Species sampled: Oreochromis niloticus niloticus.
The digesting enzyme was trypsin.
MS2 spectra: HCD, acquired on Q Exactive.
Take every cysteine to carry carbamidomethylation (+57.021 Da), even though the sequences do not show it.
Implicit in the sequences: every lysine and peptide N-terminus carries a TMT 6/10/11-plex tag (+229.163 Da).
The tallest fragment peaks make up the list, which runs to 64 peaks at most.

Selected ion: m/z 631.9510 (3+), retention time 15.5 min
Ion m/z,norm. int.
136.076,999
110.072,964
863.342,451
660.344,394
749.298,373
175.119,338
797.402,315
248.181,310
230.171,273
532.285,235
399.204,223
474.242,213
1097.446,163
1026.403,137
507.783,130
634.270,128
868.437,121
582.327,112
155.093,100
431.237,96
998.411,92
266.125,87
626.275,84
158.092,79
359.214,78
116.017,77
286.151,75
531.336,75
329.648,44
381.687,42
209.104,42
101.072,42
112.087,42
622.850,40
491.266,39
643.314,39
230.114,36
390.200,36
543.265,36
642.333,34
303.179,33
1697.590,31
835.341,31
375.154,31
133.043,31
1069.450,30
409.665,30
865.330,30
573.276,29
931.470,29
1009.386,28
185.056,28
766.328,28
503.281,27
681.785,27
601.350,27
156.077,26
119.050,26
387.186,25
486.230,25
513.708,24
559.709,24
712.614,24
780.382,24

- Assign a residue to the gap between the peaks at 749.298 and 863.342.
  Observed 114.044, residue mass 114.043, matched to asparagine (N).

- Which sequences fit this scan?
  EDCDNYAHQTQQR 99%

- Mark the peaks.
  Imm-Q 101.072, Imm-H 110.072, Imm-R-NH3 112.087, Imm-C(cam) 133.043, Imm-Y 136.076, y1-NH3 158.092, y1 175.119, internal AH 209.104, internal QT 230.114, tag ion 230.171, internal HQ 266.125, y2-NH3 286.151, y2 303.179, b1 359.214, y6-H2O^2+ 390.200, y6^2+ 399.204, y3 431.237, b2 474.242, internal QTQQ 486.230, y4 532.285, y9^2+ 573.276, p-NH3^3+ 626.275, b3 634.270, y5-H2O 642.333, y5-NH3 643.314, y5 660.344, b9^2+ 681.785, b4 749.298, y6-NH3 780.382, y6 797.402, a5 835.341, b5 863.342, y7 868.437, a6 998.411, b6-NH3 1009.386, b6 1026.403, a7 1069.450, b7 1097.446

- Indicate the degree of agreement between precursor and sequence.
  m/z (calc) = 631.9498; error = +2.0 ppm.